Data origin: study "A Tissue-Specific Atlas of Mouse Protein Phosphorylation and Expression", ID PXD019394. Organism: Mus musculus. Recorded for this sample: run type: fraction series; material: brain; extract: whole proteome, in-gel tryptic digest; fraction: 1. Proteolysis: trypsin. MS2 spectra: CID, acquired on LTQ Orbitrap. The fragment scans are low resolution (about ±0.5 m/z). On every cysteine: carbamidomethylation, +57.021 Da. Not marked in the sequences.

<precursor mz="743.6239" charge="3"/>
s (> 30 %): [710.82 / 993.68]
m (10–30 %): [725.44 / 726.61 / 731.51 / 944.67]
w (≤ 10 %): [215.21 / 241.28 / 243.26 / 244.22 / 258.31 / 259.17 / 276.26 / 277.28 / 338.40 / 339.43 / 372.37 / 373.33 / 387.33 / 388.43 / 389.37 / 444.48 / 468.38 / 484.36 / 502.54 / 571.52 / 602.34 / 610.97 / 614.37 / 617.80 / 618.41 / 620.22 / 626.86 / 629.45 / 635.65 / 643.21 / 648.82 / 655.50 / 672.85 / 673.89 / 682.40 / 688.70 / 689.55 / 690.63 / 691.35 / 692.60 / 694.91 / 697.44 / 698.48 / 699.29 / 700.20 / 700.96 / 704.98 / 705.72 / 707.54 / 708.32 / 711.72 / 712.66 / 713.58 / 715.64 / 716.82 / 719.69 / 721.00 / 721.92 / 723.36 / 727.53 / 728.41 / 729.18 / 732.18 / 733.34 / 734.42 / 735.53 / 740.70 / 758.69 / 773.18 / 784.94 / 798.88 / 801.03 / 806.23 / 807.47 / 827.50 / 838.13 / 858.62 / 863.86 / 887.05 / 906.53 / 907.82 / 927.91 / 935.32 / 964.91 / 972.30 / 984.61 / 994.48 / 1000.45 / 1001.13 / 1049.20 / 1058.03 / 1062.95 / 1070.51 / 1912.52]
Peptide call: GHPQEQEEEEEEEEEEDK
Match confidence: 90%
PTMs: none | Chemical formula: C88H129N23O45 | Calculated mass: 2227.8513 Da | Error: -0.6 ppm | Matched intensity: 3% | Protein: Small conductance calcium-activated potassium channel protein 1 (Kcnn1, Q9EQR3) | Position in protein: 60-77 | Observed mass: 2227.850 Da | Order not shown by the fragments: G1-E7, D17-K18
Annotation: 984.61 (b16++), 806.23 (b7), 935.32 (b8)